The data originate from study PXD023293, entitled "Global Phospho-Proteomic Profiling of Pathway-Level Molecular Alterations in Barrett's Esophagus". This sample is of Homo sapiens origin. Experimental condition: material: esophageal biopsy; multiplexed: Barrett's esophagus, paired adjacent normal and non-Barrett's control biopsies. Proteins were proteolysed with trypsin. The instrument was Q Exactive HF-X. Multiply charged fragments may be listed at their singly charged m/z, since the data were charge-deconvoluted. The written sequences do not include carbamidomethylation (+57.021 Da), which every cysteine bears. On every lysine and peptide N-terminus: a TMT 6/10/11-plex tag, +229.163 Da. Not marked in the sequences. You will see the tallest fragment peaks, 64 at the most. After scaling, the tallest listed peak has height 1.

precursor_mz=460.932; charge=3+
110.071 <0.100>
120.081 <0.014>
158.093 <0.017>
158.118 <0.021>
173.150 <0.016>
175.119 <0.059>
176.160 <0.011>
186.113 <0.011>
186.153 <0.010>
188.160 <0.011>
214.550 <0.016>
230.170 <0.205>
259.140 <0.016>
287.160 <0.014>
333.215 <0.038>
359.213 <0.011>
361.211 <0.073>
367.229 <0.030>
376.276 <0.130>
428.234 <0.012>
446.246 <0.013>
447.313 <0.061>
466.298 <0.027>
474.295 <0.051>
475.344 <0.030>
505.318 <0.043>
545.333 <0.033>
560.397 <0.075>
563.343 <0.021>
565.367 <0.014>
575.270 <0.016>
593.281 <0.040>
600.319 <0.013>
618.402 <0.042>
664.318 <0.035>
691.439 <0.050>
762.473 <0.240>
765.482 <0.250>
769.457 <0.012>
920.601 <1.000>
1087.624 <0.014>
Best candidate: ESM[+15.9949]AVLEK
Posterior probability: 90%
Modified residues: oxidation on M3 | Chemical formula: C54[13C]8H107N11[15N]2O19S | Calculated monoisotopic mass: 1379.7736 Da | Matched intensity: 19% | Backbone bonds with an ion: 7 of 7 | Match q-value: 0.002 | Stretches of unproven order: none
Fragment assignments: intact tag = 230.170, y1 = 376.276, y2 = 505.318, y3 = 618.402, b3 = 593.281, b4 = 664.318, b3-H2O = 575.270, b2 = 446.246, b4-CH4SO = 600.319, b2-H2O = 428.234, b1 = 359.213